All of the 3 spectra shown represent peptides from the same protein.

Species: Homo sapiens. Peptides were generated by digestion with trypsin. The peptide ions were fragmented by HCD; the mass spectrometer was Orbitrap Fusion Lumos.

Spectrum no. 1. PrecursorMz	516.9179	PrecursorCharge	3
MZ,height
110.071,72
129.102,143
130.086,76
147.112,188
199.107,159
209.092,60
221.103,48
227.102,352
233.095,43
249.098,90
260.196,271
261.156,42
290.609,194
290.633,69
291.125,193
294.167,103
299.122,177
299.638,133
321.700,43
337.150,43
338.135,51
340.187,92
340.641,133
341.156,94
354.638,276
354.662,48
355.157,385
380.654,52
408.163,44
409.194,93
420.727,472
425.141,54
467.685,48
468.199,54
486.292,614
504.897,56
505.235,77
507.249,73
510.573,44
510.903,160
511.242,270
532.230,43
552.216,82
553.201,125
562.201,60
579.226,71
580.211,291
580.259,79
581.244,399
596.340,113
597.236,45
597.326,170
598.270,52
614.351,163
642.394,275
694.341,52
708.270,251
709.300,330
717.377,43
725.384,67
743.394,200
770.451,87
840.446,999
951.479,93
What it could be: {"RHN[+0.9840]GDQPEQPELK": "98%"}
Fragment assignments: 840.45 = y7 | 486.29 = y4 | 420.73 = y7²⁺ | 581.24 = b5 | 355.16 = b6²⁺ | 227.10 = internal-PE | 709.30 = b6 | 260.20 = y2 | 511.24 = prec-NH3³⁺ | 743.39 = y6 | 291.13 = b5²⁺ | 147.11 = y1 | 597.33 = y5-NH3 | 614.35 = y5 | 199.11 = internal-PE-CO | 129.10 = y1-H2O | 596.34 = y5-H2O | 294.17 = b2 | 951.48 = y8-NH3 | 409.19 = b3 | 340.19 = internal-PEL | 130.09 = y1-NH3 | 110.07 = immonium H | 725.38 = y6-H2O | 209.09 = internal-PE-H2O | 425.14 = internal-HN[+0.9840]GD | 468.20 = b8²⁺ | 694.34 = internal-PEQPEL | 532.23 = b9²⁺

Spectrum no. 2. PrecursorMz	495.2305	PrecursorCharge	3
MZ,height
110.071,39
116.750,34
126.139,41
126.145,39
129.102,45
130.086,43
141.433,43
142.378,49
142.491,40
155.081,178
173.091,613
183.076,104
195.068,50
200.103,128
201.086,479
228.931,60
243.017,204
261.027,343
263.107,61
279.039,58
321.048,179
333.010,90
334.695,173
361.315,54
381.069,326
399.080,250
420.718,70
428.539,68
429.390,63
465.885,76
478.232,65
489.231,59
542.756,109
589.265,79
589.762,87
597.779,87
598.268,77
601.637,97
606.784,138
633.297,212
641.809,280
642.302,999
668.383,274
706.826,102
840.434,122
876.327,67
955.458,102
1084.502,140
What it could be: {"AEAQEN[+0.9840]GDHREVK": "99%"}
Fragment assignments: 642.30 = y11²⁺ | 173.09 = a2 | 201.09 = b2 | 668.38 = y5 | 633.30 = y11-H2O²⁺ | 334.70 = y5²⁺ | 1084.50 = y9 | 606.78 = y10²⁺ | 200.10 = internal-AQ | 840.43 = y7 | 542.76 = y9²⁺ | 183.08 = b2-H2O | 955.46 = y8 | 706.83 = y12²⁺ | 597.78 = y10-H2O²⁺ | 598.27 = y10-NH3²⁺ | 420.72 = y7²⁺ | 428.54 = y11³⁺ | 478.23 = y8²⁺ | 489.23 = prec-H2O³⁺ | 129.10 = y1-H2O | 130.09 = y1-NH3 | 110.07 = immonium H

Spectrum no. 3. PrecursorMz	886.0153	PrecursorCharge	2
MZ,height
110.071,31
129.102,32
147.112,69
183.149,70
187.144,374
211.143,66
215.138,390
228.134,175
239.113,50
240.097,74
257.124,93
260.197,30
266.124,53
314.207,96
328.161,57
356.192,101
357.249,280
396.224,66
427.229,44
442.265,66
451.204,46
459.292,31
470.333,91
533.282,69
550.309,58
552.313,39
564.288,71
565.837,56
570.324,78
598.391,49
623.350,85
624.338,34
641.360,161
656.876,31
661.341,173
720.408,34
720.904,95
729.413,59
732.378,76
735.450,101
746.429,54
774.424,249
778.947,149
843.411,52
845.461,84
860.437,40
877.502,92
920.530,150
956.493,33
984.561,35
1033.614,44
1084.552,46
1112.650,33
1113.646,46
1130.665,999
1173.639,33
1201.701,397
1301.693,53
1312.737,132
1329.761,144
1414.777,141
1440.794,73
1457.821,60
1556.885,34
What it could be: {"TIVQQAPLGQHQLPIK": "99%"}
Fragment assignments: 1130.67 = y10 | 1201.70 = y11 | 215.14 = b2 | 187.14 = a2 | 357.25 = y3 | 228.13 = internal-VQ | 661.34 = internal-PLGQHQ | 641.36 = b6 | 920.53 = y8 | 778.95 = y14²⁺ | 1329.76 = y12 | 1414.78 = b13 | 1312.74 = y12-NH3 | 356.19 = internal-VQQ | 735.45 = y6 | 314.21 = b3 | 720.90 = y13-NH3²⁺ | 257.12 = internal-QQ | 877.50 = prec-NH3²⁺ | 470.33 = y4 | 623.35 = b6-H2O | 570.32 = b5 | 1440.79 = y13-NH3 | 183.15 = internal-PL-CO | 147.11 = y1 | 533.28 = internal-PLGQH | 211.14 = internal-PL | 396.22 = internal-PLGQ | 442.27 = b4 | 1457.82 = y13 | 729.41 = y13²⁺ | 328.16 = internal-QQA | 565.84 = y10²⁺ | 266.12 = internal-QH | 1301.69 = b12 | 598.39 = y5 | 1113.65 = y10-NH3 | 451.20 = internal-GQHQ | 1033.61 = y9 | 427.23 = internal-VQQA | 552.31 = b5-H2O | 624.34 = b6-NH3 | 720.41 = b7-H2O | 1556.89 = y14 | 1173.64 = b11 | 129.10 = y1-H2O | 656.88 = y12-NH3²⁺ | 110.07 = immonium H | 260.20 = y2

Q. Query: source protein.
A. Forkhead box protein K2 (FOXK2, Q01167).

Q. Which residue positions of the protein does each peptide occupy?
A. AEAQENGDHREVK (513-525), TIVQQAPLGQHQLPIK (558-573), RHNGDQPEQPELK (618-630).

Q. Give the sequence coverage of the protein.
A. Sequence coverage is 6% (42 of 660 residues).